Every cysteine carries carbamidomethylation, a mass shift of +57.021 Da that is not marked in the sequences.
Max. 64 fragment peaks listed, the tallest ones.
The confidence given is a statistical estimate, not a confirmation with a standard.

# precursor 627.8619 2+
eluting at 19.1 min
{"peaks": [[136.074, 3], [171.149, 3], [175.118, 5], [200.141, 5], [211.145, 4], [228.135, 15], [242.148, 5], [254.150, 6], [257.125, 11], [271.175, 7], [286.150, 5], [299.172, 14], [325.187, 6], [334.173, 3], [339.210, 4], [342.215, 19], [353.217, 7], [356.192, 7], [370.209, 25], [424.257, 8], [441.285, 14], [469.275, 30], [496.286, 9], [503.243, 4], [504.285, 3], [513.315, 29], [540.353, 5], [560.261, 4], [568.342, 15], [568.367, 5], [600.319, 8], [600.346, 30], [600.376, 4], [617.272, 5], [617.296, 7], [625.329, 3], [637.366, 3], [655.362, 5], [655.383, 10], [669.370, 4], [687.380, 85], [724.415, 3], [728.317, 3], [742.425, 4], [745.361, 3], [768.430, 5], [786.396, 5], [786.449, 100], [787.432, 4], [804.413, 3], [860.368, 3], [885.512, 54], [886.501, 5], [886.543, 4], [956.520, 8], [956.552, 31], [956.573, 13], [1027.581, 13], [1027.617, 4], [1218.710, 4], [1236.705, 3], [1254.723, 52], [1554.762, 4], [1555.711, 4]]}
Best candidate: GGIAAVVSSPLQR
P(correct): 99%
Runners-up: nothing close
Mass error: +0.0 ppm; Matched intensity: 76%; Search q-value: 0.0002; Residues whose order the peaks leave open: G1-I3, P10-Q12
Matched peaks: y7 786.449; y6 687.380; y8 885.512; prec 1254.723; y9 956.552; y5 600.346; b6 469.275; y4 513.315; b5 370.209; a5 342.215; b7 568.342; b3 228.135; b4 299.172; a6 441.285; y10 1027.581; b8 655.383; y4-NH3 496.286; a4 271.175; a7 540.353; y1 175.118; y2-NH3 286.150; a3 200.141; y7-H2O 768.430; int(LQ) 242.148; int(PL) 211.145; y6-H2O 669.370; b8-H2O 637.366

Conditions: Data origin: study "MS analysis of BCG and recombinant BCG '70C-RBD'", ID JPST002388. Sample conditions: organism: Mycobacterium bovis BCG; medium: Sauton medium; extract: SDS-PAGE gel band, in-gel trypsin digest. For digestion, trypsin was used. Acquisition instrument: TripleTOF 5600.